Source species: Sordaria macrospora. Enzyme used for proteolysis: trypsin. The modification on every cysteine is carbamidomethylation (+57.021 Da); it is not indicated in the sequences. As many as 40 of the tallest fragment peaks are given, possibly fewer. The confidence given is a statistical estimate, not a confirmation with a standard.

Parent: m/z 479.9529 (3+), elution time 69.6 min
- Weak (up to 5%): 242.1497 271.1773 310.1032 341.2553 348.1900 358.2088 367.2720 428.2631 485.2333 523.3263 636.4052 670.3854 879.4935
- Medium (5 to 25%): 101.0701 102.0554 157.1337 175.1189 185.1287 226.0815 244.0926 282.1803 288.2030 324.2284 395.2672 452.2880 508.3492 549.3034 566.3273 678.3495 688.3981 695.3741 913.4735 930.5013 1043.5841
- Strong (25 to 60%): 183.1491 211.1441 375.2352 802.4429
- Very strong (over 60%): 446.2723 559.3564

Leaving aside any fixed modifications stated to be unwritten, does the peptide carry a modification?
No reportable modification.

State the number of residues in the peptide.
It contains 13 residues.

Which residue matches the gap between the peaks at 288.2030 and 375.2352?
Taking the difference yields 87.0322, in agreement with serine (S), residue mass 87.0320.

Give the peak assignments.
m/z 175.1189: y1 +R
m/z 288.2030: y2 +L
m/z 375.2352: y3 +S
m/z 446.2723: y4 +A
m/z 559.3564: y5 +L
m/z 688.3981: y6 +E
m/z 802.4429: y7 +N
m/z 930.5013: y8 +Q
m/z 1043.5841: y9 +L
m/z 185.1287: b2 +IA
m/z 282.1803: b3 +P
m/z 395.2672: b4 +I
m/z 508.3492: b5 +L
m/z 636.4052: b6 +Q
m/z 879.4935: b8 +NE
m/z 271.1773: y2-NH3
m/z 358.2088: y3-NH3
m/z 428.2631: y4-H2O
m/z 670.3854: y6-H2O
m/z 913.4735: y8-NH3
m/z 157.1337: a2
m/z 367.2720: a4
m/z 183.1491: internal PI-CO
m/z 211.1441: internal PI
m/z 226.0815: internal NE-H2O
m/z 242.1497: internal LQ
m/z 244.0926: internal NE
m/z 324.2284: internal PIL
m/z 452.2880: internal PILQ
m/z 485.2333: internal LQNE
m/z 566.3273: internal PILQN
m/z 695.3741: internal PILQNE
m/z 101.0701: imm. Q
m/z 102.0554: imm. E

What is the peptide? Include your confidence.
IAPILQNELASLR
Probability: 99%

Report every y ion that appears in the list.
y1, y2, y3, y4, y5, y6, y7, y8 and y9.

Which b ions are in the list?
b2, b3, b4, b5, b6 and b8.

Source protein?
tyrosinase (SMACR_01459, A0A8S8ZTB1), residues 302 to 314.